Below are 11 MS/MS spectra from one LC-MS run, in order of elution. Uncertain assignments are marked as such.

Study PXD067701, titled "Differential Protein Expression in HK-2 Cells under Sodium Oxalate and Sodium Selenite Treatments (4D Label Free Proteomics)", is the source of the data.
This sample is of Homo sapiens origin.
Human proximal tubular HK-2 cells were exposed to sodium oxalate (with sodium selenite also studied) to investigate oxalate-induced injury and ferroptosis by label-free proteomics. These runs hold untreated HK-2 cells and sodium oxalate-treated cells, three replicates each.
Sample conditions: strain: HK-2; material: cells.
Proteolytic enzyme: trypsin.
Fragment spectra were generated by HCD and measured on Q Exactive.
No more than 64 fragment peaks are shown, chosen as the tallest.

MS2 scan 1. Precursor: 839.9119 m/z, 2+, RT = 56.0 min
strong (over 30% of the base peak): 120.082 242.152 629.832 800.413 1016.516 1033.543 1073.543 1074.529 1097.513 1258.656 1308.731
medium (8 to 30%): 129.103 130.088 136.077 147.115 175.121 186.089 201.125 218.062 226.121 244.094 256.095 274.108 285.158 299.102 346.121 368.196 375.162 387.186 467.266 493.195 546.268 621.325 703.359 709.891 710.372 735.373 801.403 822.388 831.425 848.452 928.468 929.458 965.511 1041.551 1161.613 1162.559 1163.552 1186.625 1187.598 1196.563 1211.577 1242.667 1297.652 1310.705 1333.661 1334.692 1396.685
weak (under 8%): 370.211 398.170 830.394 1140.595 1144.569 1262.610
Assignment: GC[Carbamidomethyl]QFLGPAMQEEALK
Assignment confidence: strong
Modified residues: carbamidomethylation on C2
Calculated monoisotopic mass: 1677.7855 Da
Observed mass: 1677.809 Da
Interpreted peaks:
| m/z | ion |
|---|---|
| 147.115 | y1 +K |
| 1016.516 | y9 |
| 1073.543 | y10 +G |
| 1186.625 | y11 +L |
| 218.062 | b2 +GC[Carbamidomethyl] |
| 346.121 | b3 +Q |
| 493.195 | b4 +F |
| 129.103 | y1-18 |
| 130.088 | y1-17 |
| 226.121 | internal GPA |
| 120.082 | imm(F) |
Likely also present: EGSFPQGQLSMLQEK (2+, m/z 839.92): b3 274.108, y6 735.373, y9 1033.543, y10 1161.613, y11 1258.656

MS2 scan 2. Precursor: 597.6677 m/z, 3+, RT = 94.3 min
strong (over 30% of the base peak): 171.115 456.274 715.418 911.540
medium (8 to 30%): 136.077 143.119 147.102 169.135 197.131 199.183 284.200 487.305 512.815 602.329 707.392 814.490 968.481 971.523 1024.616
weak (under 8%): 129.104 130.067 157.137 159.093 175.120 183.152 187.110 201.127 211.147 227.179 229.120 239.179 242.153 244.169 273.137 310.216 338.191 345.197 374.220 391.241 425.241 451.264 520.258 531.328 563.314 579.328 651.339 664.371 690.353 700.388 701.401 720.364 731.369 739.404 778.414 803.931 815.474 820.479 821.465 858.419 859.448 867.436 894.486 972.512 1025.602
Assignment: KTVEDLDGLIQQIYR
Assignment confidence: strong
Modified residues: none
Calculated monoisotopic mass: 1789.9574 Da
Observed mass: 1789.981 Da
Interpreted peaks:
| m/z | ion |
|---|---|
| 175.120 | y1 +R |
| 338.191 | y2 +Y |
| 451.264 | y3 +I |
| 579.328 | y4 +Q |
| 707.392 | y5 +Q |
| 820.479 | y6 +I |
| 858.419 | b8 |
| 971.523 | b9 +L |
| 690.353 | y5-17 |
| 136.077 | imm(Y) |

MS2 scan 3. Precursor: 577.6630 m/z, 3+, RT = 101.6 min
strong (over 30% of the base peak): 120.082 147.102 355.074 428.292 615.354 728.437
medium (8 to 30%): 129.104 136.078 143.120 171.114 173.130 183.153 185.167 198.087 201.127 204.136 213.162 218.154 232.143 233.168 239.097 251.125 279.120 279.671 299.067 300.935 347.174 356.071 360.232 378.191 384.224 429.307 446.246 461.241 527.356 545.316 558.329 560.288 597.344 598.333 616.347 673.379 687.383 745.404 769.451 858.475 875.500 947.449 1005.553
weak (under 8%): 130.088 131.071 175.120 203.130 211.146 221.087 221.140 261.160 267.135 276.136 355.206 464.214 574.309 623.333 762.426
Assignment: MFVLTVAAENQVPLAK
Assignment confidence: strong
Modified residues: none
Calculated monoisotopic mass: 1729.9437 Da
Observed mass: 1729.967 Da
Interpreted peaks:
| m/z | ion |
|---|---|
| 218.154 | y2 +AK |
| 428.292 | y4 +PL |
| 527.356 | y5 +V |
| 769.451 | y7 +NQ |
| 279.120 | b2 +MF |
| 378.191 | b3 +V |
| 762.426 | b7 |
| 129.104 | y1-18 |
| 130.088 | y1-17 |
| 201.127 | y2-17 |
| 574.309 | b5-18 |
| 673.379 | b6-18 |
| 251.125 | a2 |
| 360.232 | internal FVL |
| 120.082 | imm(F) |

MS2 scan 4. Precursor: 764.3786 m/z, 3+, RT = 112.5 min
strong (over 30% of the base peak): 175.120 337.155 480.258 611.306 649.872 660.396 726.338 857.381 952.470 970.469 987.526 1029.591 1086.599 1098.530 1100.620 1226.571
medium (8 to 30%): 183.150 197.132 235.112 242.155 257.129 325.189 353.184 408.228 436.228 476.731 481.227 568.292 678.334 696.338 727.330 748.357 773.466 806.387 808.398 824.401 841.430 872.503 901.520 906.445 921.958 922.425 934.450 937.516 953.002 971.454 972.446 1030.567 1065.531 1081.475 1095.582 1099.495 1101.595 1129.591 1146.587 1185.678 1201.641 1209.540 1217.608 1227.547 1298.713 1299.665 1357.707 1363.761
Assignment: EPQVNQQQLQQLMDMGFTR
Assignment confidence: strong
Modified residues: none
Calculated monoisotopic mass: 2290.0834 Da
Observed mass: 2290.114 Da
Interpreted peaks:
| m/z | ion |
|---|---|
| 175.120 | y1 +R |
| 480.258 | y4 +GFT |
| 611.306 | y5 +M |
| 726.338 | y6 +D |
| 857.381 | y7 +M |
| 970.469 | y8 +L |
| 1098.530 | y9 +Q |
| 1226.571 | y10 +Q |
| 696.338 | b6 |
| 824.401 | b7 +Q |
| 952.470 | b8 +Q |
| 1065.531 | b9 +L |
| 476.731 | y8-18(2+) |
| 1081.475 | y9-17 |
| 1209.540 | y10-17 |
| 337.155 | b3-18 |
| 436.228 | b4-18 |
| 678.334 | b6-18 |
| 806.387 | b7-18 |
| 934.450 | b8-18 |
| 325.189 | internal PQV |

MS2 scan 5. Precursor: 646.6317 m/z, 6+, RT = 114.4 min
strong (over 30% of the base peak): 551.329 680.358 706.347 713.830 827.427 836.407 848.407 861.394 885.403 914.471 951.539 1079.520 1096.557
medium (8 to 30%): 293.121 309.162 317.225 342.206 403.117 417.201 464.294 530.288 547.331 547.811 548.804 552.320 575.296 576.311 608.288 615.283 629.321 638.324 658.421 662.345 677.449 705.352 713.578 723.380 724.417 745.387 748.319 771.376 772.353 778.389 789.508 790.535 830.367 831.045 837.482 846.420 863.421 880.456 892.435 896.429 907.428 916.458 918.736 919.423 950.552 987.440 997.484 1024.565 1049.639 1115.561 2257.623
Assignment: TGDKWC[Carbamidomethyl]IYPTYDYTHC[Carbamidomethyl]LC[Carbamidomethyl]DSIEHITHSLC[Carbamidomethyl]TK
Assignment confidence: weak
Observed mass: 3873.747 Da
Interpreted peaks:
| m/z | ion |
|---|---|
| 846.420 | y7 |
| 1096.557 | y9 +HI |
| 907.428 | y15(2+) |
| 987.440 | y16(2+) +C[Carbamidomethyl] |
| 918.736 | y22(3+) |
| 748.319 | b6 |
| 861.394 | b7 +I |
| 1079.520 | y9-17 |

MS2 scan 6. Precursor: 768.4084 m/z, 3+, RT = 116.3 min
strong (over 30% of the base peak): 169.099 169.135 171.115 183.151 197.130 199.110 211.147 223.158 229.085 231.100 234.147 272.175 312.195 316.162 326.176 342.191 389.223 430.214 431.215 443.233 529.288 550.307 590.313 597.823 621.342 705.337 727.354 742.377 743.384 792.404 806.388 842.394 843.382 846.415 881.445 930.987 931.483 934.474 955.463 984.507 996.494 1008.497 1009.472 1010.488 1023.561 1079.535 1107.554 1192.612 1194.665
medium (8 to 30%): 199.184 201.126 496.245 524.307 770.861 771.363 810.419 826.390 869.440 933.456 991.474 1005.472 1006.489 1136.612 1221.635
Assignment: TPLMVAAC[Carbamidomethyl]EGHLSTVEFLLSK
Assignment confidence: strong
Modified residues: carbamidomethylation on C8
Calculated monoisotopic mass: 2302.1701 Da
Observed mass: 2302.203 Da
Interpreted peaks:
| m/z | ion |
|---|---|
| 234.147 | y2 +SK |
| 1023.561 | y9 |
| 810.419 | y14(2+) |
| 881.445 | y16(2+) +AA |
| 930.987 | y17(2+) +V |
| 996.494 | y18(2+) +M |
| 199.110 | b2 +TP |
| 312.195 | b3 +L |
| 443.233 | b4 +M |
| 826.390 | b8-18 |
| 955.463 | b9-18 |
| 171.115 | a2 |
| 931.483 | y17(2+)+i |

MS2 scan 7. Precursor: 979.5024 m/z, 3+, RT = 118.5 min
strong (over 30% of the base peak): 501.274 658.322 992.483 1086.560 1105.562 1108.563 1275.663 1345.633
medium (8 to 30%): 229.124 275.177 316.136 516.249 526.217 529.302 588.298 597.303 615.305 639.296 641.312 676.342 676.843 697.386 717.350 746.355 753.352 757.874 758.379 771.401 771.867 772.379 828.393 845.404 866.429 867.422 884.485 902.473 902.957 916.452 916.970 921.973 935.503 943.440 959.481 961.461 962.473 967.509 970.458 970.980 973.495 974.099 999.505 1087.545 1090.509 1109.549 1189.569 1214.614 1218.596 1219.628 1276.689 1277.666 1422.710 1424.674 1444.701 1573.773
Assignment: VC[Carbamidomethyl]EHLNLLEKDYFGLLFQESPEQK
Assignment confidence: very strong
Modified residues: carbamidomethylation on C2
Calculated monoisotopic mass: 2935.4426 Da
Observed mass: 2935.485 Da
Interpreted peaks:
| m/z | ion |
|---|---|
| 275.177 | y2 +QK |
| 501.274 | y4 +PE |
| 588.298 | y5 +S |
| 717.350 | y6 +E |
| 845.404 | y7 +Q |
| 992.483 | y8 +F |
| 1105.562 | y9 +L |
| 1275.663 | y11 +GL |
| 1422.710 | y12 +F |
| 526.217 | b4 |
| 639.296 | b5 +L |
| 753.352 | b6 +N |
| 866.429 | b7 +L |
| 1108.563 | b9 +LE |
| 676.342 | b11(2+) +KD |
| 757.874 | b12(2+) +Y |
| 916.452 | b15(2+) +FGL |
| 1218.596 | b20(2+) |
| 828.393 | y7-17 |
| 1087.545 | y9-18 |
| 970.458 | y16-18(2+) |
| 970.980 | y16-17(2+) |
| 962.473 | b8-17 |
| 1219.628 | b10-17 |
| 973.495 | p-18(3+) |
| 676.843 | b11(2+)+i |
| 758.379 | b12(2+)+i |

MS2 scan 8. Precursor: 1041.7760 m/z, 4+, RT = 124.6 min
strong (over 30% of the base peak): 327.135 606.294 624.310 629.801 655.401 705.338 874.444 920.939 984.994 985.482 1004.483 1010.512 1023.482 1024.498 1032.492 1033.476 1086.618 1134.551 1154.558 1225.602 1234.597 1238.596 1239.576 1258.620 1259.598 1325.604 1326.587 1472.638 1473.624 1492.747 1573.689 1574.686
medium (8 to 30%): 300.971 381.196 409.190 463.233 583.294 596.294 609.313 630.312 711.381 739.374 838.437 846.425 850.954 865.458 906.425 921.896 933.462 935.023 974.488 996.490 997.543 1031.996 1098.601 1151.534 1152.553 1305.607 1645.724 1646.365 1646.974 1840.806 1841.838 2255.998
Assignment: HIPDNPSIPFSFTNETVWIKPEDQLPC[Carbamidomethyl]YLTHTNPR
Assignment confidence: weak
Observed mass: 4163.075 Da
Interpreted peaks:
| m/z | ion |
|---|---|
| 624.310 | y5 |
| 838.437 | y7 +LT |
| 1258.620 | y10 +PC[Carbamidomethyl]Y |
| 629.801 | y10(2+) |
| 920.939 | y15(2+) |
| 984.994 | y16(2+) +K |
| 1134.551 | y18(2+) +WI |
| 1234.597 | y31(3+) |
| 463.233 | b4 |
| 874.444 | b8 |
| 1225.602 | y20-18(2+) |
| 1033.476 | b18-17(2+) |

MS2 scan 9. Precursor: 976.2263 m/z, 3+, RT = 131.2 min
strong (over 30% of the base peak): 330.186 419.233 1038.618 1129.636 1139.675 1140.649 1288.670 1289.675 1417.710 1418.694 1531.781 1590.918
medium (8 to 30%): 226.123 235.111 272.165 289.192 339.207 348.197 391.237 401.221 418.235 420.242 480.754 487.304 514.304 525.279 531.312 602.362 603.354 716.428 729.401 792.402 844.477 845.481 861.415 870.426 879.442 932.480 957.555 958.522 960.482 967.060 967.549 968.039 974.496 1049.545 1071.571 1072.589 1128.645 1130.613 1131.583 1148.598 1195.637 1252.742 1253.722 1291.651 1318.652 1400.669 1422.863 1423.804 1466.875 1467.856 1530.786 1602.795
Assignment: QNHVVDVSVAVSTPAGLITPIVFNAHIK
Assignment confidence: strong
Modified residues: none
Calculated monoisotopic mass: 2925.6076 Da
Observed mass: 2925.657 Da
Interpreted peaks:
| m/z | ion |
|---|---|
| 729.401 | y6 |
| 1038.618 | y9 +PIV |
| 1139.675 | y10 +T |
| 1252.742 | y11 +I |
| 1422.863 | y13 +GL |
| 1590.918 | y15 +PA |
| 792.402 | b7 |
| 879.442 | b8 +S |
| 1049.545 | b10 +VA |
| 525.279 | b10(2+) |
| 1148.598 | b11 +V |
| 861.415 | b8-18 |
| 960.482 | b9-18 |
| 480.754 | b9-18(2+) |
| 1130.613 | b11-18 |
| 1131.583 | b11-17 |
| 1318.652 | b13-18 |
| 339.207 | internal PAGL |
Likely also present: FSLALEC[Carbamidomethyl]GNIEIALEAAK (2+, m/z 975.02): b2 235.111, b3 348.197, y4 418.235, b4 419.233, y12 1288.670, y13 1417.710, y14 1530.786

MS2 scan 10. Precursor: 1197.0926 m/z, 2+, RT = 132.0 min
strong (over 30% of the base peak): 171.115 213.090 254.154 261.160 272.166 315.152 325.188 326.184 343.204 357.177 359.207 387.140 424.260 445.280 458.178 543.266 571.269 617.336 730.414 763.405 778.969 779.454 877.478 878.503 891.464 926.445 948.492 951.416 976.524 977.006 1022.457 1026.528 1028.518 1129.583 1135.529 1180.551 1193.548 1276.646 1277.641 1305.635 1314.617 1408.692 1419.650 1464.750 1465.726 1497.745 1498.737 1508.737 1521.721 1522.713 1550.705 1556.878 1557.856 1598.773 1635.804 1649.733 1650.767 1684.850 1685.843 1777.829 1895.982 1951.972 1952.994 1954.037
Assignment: AGWLDSELNMFTHQYLQPSR
Assignment confidence: strong
Modified residues: none
Calculated monoisotopic mass: 2392.1270 Da
Observed mass: 2392.171 Da
Interpreted peaks:
| m/z | ion |
|---|---|
| 359.207 | y3 +PSR |
| 763.405 | y6 +YLQ |
| 891.464 | y7 +Q |
| 1028.518 | y8 +H |
| 1129.583 | y9 +T |
| 1276.646 | y10 +F |
| 1521.721 | y12 +NM |
| 543.266 | b5 |
| 1277.641 | y10+i |
| 1522.713 | y12+i |

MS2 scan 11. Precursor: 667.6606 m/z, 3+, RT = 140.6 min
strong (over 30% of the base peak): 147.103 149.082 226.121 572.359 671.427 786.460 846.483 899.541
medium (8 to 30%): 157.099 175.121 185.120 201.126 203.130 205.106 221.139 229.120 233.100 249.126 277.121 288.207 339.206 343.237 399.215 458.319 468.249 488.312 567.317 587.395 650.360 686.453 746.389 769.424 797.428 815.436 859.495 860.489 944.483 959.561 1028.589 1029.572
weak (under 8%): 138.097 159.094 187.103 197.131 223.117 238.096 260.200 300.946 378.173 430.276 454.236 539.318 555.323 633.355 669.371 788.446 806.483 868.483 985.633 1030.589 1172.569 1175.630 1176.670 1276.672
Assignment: TMMFSEDEALC[Carbamidomethyl]VVDLLK
Assignment confidence: strong
Modified residues: carbamidomethylation on C11
Calculated monoisotopic mass: 1999.9305 Da
Observed mass: 1999.960 Da
Interpreted peaks:
| m/z | ion |
|---|---|
| 260.200 | y2 +LK |
| 488.312 | y4 +DL |
| 686.453 | y6 +VV |
| 846.483 | y7 +C[Carbamidomethyl] |
| 959.561 | y8 +L |
| 1030.589 | y9 +A |
| 233.100 | b2 +TM |
| 205.106 | a2 |
Likely also present: GVPQIEVTFEIDVNGILR (3+, m/z 667.04): b2 157.099, y1 175.121, y2 288.207, y5 572.359, y6 671.427, y8 899.541, y9 1028.589